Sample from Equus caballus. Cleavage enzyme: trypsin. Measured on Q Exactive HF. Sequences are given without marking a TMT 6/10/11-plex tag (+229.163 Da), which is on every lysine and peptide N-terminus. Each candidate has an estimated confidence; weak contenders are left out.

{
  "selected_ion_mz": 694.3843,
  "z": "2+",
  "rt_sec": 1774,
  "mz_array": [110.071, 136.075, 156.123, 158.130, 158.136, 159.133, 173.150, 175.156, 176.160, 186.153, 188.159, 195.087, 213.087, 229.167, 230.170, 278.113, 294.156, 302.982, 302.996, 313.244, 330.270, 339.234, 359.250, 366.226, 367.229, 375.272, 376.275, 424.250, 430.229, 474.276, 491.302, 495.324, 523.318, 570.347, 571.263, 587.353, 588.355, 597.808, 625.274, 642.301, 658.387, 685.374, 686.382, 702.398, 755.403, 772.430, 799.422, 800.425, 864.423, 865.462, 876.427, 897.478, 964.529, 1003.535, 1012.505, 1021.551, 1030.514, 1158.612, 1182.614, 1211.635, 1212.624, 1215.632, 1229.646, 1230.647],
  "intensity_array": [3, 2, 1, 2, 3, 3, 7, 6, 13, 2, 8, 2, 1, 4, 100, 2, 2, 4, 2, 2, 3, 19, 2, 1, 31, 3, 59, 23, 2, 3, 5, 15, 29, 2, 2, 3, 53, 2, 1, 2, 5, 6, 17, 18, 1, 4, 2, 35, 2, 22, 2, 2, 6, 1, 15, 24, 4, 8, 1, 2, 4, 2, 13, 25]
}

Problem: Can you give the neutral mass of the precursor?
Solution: 1386.754 Da = 2 × (m/z − 1.00728).

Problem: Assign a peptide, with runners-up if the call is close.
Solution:
1. HGVYNPDK 0.99

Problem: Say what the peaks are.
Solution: imm H 110.071, imm Y 136.075, internal PD 213.087, whole tag 230.170, internal YN 278.113, a1 339.234, y1-NH3 359.250, b1 367.229, y1 376.275, b2 424.250, y2-NH3 474.276, y2 491.302, a3 495.324, b3 523.318, y3-H2O 570.347, y3 588.355, a4 658.387, b4 686.382, y4 702.398, a5 772.430, b5 800.425, y5 865.462, b6 897.478, y6 964.529, y7-H2O 1003.535, b7 1012.505, y7 1021.551

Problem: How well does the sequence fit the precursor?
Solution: Calculated m/z 694.3903 implies an error of -8.7 ppm.

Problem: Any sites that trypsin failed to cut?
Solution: None were missed.

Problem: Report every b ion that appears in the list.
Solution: b1, b2, b3, b4, b5, b6 and b7.

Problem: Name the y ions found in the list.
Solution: y1, y2, y3, y4, y5, y6 and y7.